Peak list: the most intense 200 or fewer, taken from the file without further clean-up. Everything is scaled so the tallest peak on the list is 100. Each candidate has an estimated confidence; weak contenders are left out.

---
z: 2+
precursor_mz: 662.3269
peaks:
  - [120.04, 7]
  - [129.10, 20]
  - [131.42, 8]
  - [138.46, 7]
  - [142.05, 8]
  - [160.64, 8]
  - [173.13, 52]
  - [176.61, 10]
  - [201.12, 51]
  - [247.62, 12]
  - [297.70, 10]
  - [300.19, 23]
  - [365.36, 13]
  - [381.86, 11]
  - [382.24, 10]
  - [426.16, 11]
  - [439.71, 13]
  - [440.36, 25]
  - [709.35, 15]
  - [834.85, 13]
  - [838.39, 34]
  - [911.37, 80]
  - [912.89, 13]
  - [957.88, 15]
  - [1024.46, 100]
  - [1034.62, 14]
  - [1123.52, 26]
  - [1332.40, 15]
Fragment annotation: 173.13 (a2) | 201.12 (b2) | 300.19 (b3) | 911.37 (y7) | 1024.46 (y8) | 1123.52 (y9)
Candidates: {"SLVLDEEEYAR": 0.90}
Mods: none; Intensity explained: 53%; Bonds covered: 3 of 10; Residues the ladder does not order: S1-L2, D5-R11

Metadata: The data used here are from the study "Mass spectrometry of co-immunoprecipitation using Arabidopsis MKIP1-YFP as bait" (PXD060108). The origin of the sample is Arabidopsis thaliana. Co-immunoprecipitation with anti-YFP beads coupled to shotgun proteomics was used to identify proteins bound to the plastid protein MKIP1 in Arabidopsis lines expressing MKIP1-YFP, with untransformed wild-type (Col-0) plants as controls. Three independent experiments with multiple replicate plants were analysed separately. Protease used: trypsin. Spectra were acquired on Q Exactive. Fragments with a clear isotope pattern were recalculated as singly charged ions.